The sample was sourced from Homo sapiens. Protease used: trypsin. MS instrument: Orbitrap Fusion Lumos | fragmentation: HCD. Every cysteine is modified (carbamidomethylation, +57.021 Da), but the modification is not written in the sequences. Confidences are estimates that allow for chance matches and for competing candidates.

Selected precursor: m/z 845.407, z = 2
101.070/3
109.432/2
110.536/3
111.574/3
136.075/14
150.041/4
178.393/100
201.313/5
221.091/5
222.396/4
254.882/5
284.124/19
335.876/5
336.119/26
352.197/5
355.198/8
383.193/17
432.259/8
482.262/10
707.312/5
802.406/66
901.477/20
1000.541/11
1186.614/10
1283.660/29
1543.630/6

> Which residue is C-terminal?
The residue is arginine (R).

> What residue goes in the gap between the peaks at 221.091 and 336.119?
A residue mass of 115.027, that of aspartate (D), matches the observed gap of 115.028.

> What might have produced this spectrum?
YGDAPGEVVPSGESGLR - confident, 99%

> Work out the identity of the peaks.
802.41 y8, 1283.66 y13, 336.12 b3, 901.48 y9, 284.12 int DAP, 383.19 int PGEV, 136.08 Y immonium, 1000.54 y10, 1186.61 y12, 482.26 int PGEVV, 432.26 y4, 221.09 b2